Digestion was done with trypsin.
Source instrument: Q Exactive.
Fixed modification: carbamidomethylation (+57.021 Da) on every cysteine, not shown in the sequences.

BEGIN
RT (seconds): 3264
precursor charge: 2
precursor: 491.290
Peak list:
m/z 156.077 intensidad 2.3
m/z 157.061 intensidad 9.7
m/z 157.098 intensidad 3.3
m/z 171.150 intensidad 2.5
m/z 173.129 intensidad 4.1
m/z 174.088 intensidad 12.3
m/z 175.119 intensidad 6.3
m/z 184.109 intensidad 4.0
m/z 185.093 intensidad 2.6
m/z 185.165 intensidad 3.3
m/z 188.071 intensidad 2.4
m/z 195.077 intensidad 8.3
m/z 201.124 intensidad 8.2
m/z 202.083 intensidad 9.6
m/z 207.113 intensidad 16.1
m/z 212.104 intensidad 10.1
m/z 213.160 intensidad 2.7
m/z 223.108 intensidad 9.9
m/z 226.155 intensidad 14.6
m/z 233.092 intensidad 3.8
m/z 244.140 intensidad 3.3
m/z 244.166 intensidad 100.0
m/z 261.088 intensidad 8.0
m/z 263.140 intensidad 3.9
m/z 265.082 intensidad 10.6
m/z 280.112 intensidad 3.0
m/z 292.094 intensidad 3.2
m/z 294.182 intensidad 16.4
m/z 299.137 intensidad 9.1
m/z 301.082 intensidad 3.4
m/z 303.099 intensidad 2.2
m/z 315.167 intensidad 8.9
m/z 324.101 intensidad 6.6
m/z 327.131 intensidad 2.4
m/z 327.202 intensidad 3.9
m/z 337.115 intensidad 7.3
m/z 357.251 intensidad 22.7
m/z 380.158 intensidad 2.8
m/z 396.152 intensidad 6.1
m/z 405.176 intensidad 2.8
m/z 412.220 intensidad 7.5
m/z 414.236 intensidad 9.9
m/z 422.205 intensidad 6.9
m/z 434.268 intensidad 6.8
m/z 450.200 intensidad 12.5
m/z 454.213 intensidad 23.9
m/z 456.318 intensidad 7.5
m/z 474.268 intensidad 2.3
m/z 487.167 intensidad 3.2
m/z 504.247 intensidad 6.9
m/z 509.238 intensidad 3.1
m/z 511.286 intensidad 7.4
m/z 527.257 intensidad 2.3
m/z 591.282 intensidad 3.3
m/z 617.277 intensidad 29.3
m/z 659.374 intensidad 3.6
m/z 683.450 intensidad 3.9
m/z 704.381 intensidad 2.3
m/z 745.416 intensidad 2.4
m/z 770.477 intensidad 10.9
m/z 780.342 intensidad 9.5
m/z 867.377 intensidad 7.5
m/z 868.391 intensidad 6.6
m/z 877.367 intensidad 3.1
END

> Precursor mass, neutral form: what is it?
The value is 980.565 Da, the product of (m/z − 1.00728) and 2.

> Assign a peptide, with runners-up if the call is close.
NPSNLVIPK, 0.99

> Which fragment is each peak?
184.109	a2
195.077	b2-NH3
212.104	b2
226.155	y2-H2O
244.166	y2
299.137	b3
315.167	internal SNL
327.202	internal NLV
357.251	y3
396.152	b4-NH3
412.220	internal PSNL
414.236	internal SNLV
434.268	y8²⁺
456.318	y4
509.238	b5-NH3
511.286	internal PSNLV
683.450	y6
770.477	y7
Likely co-fragmented peptide: NSYYCFK (2+), giving b2 202.083, y2 294.182, y3 454.213, y4 617.277, y5 780.342, y6 867.377